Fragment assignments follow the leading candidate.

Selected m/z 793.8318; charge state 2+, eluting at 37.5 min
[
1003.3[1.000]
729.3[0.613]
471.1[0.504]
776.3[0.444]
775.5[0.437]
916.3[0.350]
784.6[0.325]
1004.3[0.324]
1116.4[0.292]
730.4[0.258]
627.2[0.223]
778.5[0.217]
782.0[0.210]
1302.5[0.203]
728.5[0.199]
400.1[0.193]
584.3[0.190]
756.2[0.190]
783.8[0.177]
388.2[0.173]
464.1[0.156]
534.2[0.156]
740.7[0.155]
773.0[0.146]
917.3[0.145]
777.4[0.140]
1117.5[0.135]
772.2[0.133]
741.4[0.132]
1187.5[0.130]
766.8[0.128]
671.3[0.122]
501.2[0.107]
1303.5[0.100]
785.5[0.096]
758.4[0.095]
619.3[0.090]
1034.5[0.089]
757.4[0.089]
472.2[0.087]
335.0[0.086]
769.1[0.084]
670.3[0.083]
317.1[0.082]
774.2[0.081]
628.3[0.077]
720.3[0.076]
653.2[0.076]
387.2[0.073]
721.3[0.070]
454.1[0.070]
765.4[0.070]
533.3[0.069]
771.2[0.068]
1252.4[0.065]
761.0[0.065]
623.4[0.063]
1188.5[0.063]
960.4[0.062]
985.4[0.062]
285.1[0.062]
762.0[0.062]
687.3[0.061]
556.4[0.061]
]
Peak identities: 335.0 = y2; 464.1 = y3; 627.2 = y4; 756.2 = y5; 916.3 = y6; 1003.3 = y7; 1116.4 = y8; 1187.5 = y9; 1302.5 = y10; 285.1 = b2; 400.1 = b3; 471.1 = b4; 584.3 = b5; 671.3 = b6; 960.4 = b8; 1252.4 = b10; 317.1 = y2-H2O; 985.4 = y7-H2O; 454.1 = b4-NH3; 653.2 = b6-H2O; 784.6 = precursor-H2O²⁺; 472.2 = b4 13C; 628.3 = y4 13C; 917.3 = y6 13C; 1004.3 = y7 13C; 1117.5 = y8 13C; 1188.5 = y9 13C; 1303.5 = y10 13C
Proposed peptide: [Carbamidomethyl]-INDALSC[Carbamidomethyl]EYEC[Carbamidomethyl]R
How sure: leaning, 75%
Alternatives: something else (doubtful, 25%)
Observed mass: 1585.649 Da

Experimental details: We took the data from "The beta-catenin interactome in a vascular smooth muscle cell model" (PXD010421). Organism: Rattus norvegicus. The protein sample was treated with trypsin for digestion. The instrument in this experiment was LTQ Orbitrap Elite; ions were fragmented by CID. Fragment masses are of low resolution, good to about 0.5 m/z.